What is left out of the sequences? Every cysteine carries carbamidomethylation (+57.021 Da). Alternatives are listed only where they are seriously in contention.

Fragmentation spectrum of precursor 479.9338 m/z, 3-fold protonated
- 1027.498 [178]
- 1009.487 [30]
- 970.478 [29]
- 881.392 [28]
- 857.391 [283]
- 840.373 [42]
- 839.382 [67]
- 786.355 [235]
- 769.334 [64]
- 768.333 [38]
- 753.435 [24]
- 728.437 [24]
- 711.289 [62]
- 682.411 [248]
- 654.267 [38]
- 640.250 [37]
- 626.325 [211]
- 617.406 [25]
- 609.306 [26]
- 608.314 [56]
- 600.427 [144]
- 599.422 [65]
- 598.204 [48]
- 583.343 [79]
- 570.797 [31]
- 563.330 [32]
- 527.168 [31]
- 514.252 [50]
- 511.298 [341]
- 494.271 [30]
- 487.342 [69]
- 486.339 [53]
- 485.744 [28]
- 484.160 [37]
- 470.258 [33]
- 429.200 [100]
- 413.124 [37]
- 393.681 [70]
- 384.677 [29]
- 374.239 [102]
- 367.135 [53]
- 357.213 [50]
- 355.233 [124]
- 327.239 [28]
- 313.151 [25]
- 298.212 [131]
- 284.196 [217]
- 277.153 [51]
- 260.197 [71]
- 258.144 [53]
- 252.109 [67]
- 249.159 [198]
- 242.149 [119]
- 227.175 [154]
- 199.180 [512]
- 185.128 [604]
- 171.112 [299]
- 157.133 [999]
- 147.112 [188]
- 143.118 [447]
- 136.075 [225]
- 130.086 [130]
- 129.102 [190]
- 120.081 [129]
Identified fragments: 147.112 y1 +K, 260.197 y2 +L, 374.239 y3 +N, 511.298 y4 +H, 626.325 y5 +N(deam), 786.355 y6 +C, 393.681 y6^2+, 857.391 y7 +A, 429.200 y7^2+, 970.478 y8 +L, 485.744 y8^2+, 1027.498 y9 +G, 514.252 y9^2+, 570.797 y10^2+ +L, 185.128 b2 +AL, 298.212 b3 +L, 129.102 y1-H2O, 130.086 y1-NH3, 357.213 y3-NH3, 494.271 y4-NH3, 769.334 y6-NH3, 840.373 y7-NH3, 157.133 a2, 143.118 internal LG-CO, 171.112 internal LG, 199.180 internal LL-CO, 227.175 internal LL, 242.149 internal GLA, 252.109 internal HN, 284.196 internal LLG, 355.233 internal LGLA, 367.135 internal N(deam)HN, 413.124 internal CN(deam)H, 484.160 internal ACN(deam)H, 527.168 internal CN(deam)HN
Sequence: ALLLGLACN(deam)HNLK
ID confidence: 99%
Modified residues: deamidation on N9; Formula: C63H108N18O18S; Matched intensity: 76%; Source protein: F-actin-uncapping protein LRRC16A (CARMIL1, Q5VZK9); Protein positions: 443-455; Taxon: Homo sapiens

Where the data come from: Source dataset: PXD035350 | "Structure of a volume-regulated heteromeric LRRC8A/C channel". The study's record names Homo sapiens and Mus musculus. The digestion used trypsin. The instrument used was Orbitrap Exploris 480.